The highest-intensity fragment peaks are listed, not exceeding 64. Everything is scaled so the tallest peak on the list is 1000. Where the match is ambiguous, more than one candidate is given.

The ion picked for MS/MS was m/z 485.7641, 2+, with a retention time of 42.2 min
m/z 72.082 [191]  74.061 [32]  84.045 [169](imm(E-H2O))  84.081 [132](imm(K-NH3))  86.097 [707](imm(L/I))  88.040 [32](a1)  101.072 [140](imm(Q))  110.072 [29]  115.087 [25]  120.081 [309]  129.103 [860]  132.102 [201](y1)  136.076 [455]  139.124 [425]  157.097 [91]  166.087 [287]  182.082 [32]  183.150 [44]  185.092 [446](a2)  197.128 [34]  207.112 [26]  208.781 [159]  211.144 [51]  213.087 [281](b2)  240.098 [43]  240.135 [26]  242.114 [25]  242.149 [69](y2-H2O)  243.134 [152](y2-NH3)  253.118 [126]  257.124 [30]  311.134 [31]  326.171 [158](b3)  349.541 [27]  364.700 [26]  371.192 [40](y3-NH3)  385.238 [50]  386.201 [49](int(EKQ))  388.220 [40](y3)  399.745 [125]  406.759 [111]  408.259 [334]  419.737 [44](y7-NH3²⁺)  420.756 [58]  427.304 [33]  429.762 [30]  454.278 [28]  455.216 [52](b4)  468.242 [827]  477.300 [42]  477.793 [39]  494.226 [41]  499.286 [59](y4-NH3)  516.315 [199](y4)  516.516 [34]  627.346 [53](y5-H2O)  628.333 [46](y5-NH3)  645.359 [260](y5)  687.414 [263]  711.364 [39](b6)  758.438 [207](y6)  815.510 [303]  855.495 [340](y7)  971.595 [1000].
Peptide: DPLEKQQL
Certainty: 99%
Competing matches: -
Calculated monoisotopic mass: 969.5131 Da; Error: +0.6 ppm; Matched intensity: 37%; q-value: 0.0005; Taxon: Homo sapiens

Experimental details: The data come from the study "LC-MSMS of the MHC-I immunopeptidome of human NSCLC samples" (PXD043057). Source species: Homo sapiens. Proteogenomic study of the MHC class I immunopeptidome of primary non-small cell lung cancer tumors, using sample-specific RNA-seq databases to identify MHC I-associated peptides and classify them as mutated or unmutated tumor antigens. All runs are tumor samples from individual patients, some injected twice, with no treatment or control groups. Sample conditions: material: lung tumor tissue; clinical group: non-small cell lung carcinoma; extract: MHC class I immunoprecipitation (W6/32), eluted peptides. No protease was used to prepare these peptides. Instrument | orbitrap.